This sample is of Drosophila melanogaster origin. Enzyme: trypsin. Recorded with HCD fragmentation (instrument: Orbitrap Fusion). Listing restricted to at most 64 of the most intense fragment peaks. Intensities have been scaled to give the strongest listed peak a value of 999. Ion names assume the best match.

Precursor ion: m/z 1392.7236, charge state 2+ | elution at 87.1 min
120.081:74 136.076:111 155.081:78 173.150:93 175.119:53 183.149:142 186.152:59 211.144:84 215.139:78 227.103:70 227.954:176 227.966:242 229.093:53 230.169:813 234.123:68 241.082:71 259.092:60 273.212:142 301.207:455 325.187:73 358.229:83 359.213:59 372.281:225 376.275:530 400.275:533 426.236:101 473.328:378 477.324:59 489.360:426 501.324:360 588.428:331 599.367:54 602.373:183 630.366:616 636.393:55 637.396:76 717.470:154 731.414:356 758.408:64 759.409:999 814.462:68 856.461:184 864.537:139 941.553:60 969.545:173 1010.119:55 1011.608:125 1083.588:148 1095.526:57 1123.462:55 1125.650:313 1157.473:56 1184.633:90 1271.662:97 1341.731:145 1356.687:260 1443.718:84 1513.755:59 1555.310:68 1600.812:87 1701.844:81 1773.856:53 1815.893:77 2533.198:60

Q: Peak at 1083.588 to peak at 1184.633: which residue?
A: Observed difference: 101.045. Matching residue: threonine (T). Residue mass: 101.048.

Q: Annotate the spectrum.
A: 120.081 (immonium F) | 183.149 (PI-CO internal) | 211.144 (PI internal) | 227.103 (EP internal) | 230.169 (cleaved tag) | 241.082 (EE-H2O internal) | 259.092 (EE internal) | 273.212 (a(1)) | 301.207 (b(1)) | 325.187 (PIN internal) | 372.281 (a(2)) | 376.275 (y(1)) | 400.275 (b(2)) | 426.236 (PINT internal) | 473.328 (a(3)) | 489.360 (y(2)) | 501.324 (b(3)) | 588.428 (y(3)) | 602.373 (a(4)) | 630.366 (b(4)) | 717.470 (y(4)) | 731.414 (a(5)) | 759.409 (b(5)) | 856.461 (b(6)) | 864.537 (y(5)) | 941.553 (a(7)) | 969.545 (b(7)) | 1011.608 (y(6)) | 1083.588 (b(8)) | 1125.650 (y(7)) | 1184.633 (b(9)) | 1271.662 (b(10)) | 1341.731 (y(9)) | 1443.718 (b(12)) | 1600.812 (y(12)) | 1701.844 (y(13)) | 1815.893 (y(14))

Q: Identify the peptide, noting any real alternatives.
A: (tmt)-AVTEEPINTSGDTDNFFEVLK(tmt)
Certainty: confident